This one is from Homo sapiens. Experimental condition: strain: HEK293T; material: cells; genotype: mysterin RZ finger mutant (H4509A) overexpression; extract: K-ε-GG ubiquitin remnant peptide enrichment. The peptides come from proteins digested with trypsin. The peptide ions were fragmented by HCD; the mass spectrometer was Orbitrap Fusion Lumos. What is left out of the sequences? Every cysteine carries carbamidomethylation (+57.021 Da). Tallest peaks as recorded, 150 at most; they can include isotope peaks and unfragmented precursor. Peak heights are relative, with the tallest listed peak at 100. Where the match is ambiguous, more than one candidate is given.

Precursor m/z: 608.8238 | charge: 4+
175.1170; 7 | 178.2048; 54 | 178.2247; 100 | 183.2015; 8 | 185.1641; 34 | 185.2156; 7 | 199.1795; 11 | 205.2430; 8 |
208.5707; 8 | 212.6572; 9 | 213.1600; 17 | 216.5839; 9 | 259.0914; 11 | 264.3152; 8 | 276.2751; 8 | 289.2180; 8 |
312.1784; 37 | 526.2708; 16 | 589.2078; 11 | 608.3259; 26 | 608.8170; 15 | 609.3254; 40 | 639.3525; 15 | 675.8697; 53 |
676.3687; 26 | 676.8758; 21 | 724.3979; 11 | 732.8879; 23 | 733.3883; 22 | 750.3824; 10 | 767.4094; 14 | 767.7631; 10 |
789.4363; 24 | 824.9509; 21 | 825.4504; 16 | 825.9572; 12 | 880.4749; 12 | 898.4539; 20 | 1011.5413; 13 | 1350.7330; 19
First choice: VLEEANQAINPK(gg)LMQLVDHR
Posterior probability: 99%
Modified residues: a diglycine remnant of ubiquitin on K12 | Monoisotopic mass: 2431.2642 Da | Mass error: +0.8 ppm | Share of listed intensity explained: 56% | Cleavages seen: 12 of 19 | Protein match: Probable ATP-dependent RNA helicase DDX17 (DDX17, Q92841) | Taxon: Homo sapiens | Measured neutral mass: 2431.266 Da | Order not fixed by the main ion series: V1-L2, E3-Q7, P11-K12, V17-D18
Peak assignments: y1+ 175.1170, a2+ 185.1641, b2+ 213.1600, int EE 259.0914, y2+ 312.1784, y4+ 526.2708, y5+ 639.3525, y10++ 675.8697, y10++ isotope 676.3687, y10++ 2nd isotope 676.8758, y11++ 732.8879, y11++ isotope 733.3883, y6-NH3+ 750.3824, y6+ 767.4094, y12++ 789.4363, y13++ 824.9509, y13++ isotope 825.4504, y13++ 2nd isotope 825.9572, y14-NH3++ 880.4749, y7+ 898.4539, y8+ 1011.5413, y10+ 1350.7330